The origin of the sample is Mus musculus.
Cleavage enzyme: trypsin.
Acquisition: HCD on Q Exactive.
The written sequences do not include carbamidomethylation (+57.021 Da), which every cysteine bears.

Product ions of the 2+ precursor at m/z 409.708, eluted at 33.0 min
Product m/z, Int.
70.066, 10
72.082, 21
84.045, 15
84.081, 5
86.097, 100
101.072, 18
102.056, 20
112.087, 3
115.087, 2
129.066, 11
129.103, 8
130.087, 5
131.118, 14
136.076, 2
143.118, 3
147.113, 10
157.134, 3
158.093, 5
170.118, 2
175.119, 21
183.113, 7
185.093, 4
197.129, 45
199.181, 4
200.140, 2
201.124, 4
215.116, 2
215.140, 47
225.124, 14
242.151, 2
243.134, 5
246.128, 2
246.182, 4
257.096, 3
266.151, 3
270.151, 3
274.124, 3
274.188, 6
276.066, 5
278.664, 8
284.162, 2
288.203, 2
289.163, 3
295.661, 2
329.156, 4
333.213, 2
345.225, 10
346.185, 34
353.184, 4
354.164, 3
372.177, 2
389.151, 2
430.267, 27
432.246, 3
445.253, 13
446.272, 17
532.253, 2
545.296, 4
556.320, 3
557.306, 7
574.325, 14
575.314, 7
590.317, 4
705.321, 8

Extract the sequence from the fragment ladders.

The neutral mass is 817.401 Da for the 2+ precursor at m/z 409.708.

The y series goes from the C-terminus, and its starting value is water plus a proton (19.018):
y1 147.113: +128.095 = K
y2 246.182: +99.069 = V
y3 333.213: +87.031 = S
y4 430.267: +97.054 = P
y5 545.296: +115.029 = D
y6 705.321: +160.025 = C(+57.02)
Gap between the last y ion and the whole peptide (MH+): 113.09 = L/I

The b-ion series, read from the N-terminus, with a start of 1.007 (one proton):
b2 274.124: +273.117 = perhaps C(+57.02) + L/I, or S + W (order unknown)
b3 389.151: +115.027 = D

With a calculated mass of 817.400 Da, LCDPSVK is the matched peptide. The masses do not tell L from I, so that choice is not read from the ladders.

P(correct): 0.98
Labelled peaks:
| m/z | ion |
|---|---|
| 147.113 | y1 |
| 246.182 | y2 |
| 333.213 | y3 |
| 430.267 | y4 |
| 545.296 | y5 |
| 705.321 | y6 |
| 274.124 | b2 |
| 389.151 | b3 |
| 129.103 | y1-H2O |
| 130.087 | y1-NH3 |
| 246.128 | a2 |
| 266.151 | PSV-H2O internal |
| 284.162 | PSV internal |
| 70.066 | imm(P) |
| 72.082 | imm(V) |
| 84.081 | imm(K-NH3) |
| 86.097 | imm(L/I) |
Probably co-isolated: EIEVGGGR (2+, m/z 408.72): y1 175.119, b2 243.134, y3 289.163, y4 346.185, b3 372.177, y5 445.253